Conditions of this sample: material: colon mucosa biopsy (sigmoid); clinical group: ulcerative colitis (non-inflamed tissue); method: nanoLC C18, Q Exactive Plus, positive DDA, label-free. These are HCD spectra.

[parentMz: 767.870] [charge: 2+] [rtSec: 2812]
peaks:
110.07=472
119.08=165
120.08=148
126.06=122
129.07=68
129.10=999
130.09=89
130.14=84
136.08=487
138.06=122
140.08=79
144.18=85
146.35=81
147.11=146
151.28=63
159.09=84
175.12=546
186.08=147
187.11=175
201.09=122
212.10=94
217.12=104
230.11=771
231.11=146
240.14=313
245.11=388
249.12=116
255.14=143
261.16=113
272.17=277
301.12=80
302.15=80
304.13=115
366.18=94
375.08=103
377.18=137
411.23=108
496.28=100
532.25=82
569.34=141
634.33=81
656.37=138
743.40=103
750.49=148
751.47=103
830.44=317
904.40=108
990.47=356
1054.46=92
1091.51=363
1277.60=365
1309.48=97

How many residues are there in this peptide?
Peptide length = 13 residues.

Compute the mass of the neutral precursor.
1533.725 Da [(m/z − 1.00728) × 2].

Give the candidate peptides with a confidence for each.
KEWTC[Carbamidomethyl]SSSPSLPR - 99%

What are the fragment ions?
159.09 immonium W | 175.12 y1 | 240.14 b2-H2O | 255.14 y2-NH3 | 272.17 y2 | 569.34 y5 | 656.37 y6 | 743.40 y7 | 830.44 y8 | 990.47 y9 | 1091.51 y10 | 1277.60 y11

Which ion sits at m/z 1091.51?
m/z 1091.51 corresponds to y10, i.e. the last 10 residues (TCSSSPSLPR), charge 1+.

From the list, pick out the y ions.
y1, y2, y5, y6, y7, y8, y9, y10 and y11.

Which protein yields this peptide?
Intelectin-1 (ITLN1, Q8WWA0), residues 27 to 39.